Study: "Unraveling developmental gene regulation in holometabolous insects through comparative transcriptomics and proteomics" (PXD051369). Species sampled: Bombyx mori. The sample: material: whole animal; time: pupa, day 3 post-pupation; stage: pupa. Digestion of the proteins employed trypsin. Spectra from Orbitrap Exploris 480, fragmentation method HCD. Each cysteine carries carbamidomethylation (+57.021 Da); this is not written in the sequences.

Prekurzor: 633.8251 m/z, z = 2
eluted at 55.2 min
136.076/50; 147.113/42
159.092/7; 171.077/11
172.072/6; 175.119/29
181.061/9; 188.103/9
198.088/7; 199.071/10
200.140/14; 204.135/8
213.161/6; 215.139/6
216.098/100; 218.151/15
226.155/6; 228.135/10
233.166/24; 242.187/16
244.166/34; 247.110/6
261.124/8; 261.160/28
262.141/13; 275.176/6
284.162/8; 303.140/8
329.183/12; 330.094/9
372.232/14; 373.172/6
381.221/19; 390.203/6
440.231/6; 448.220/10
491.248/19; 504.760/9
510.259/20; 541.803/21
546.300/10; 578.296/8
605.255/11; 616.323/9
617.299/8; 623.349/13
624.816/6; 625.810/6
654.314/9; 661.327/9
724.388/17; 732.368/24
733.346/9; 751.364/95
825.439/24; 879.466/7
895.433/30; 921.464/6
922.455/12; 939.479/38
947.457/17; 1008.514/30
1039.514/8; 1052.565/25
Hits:
* (pyro)-QYLKPYTQDK [99%]
Mods: cyclisation to pyroglutamate on the N-terminus | Calculated monoisotopic mass: 1265.6292 Da | Intensity explained: 27% | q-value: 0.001 | Observed mass: 1265.636 Da | Order not fixed by the main ion series: Y2-L3
Ion assignments: 136.076 -> imm(Y), 147.113 -> y1, 247.110 -> a2, 262.141 -> y2, 373.172 -> y3-NH3, 390.203 -> y3, 440.231 -> y7++, 491.248 -> y4, 578.296 -> y9++, 605.255 -> internal PYTQD, 624.816 -> parent-H2O++, 654.314 -> y5, 733.346 -> y6-H2O, 751.364 -> y6, 879.466 -> y7
Likely co-fragmented peptide: TNLNTTIEYAK, charge 2, m/z 634.33; its peaks: 216.098 -> b2, 218.151 -> y2, 329.183 -> b3, 510.259 -> y4, 724.388 -> y6, 825.439 -> y7, 939.479 -> y8, 1052.565 -> y9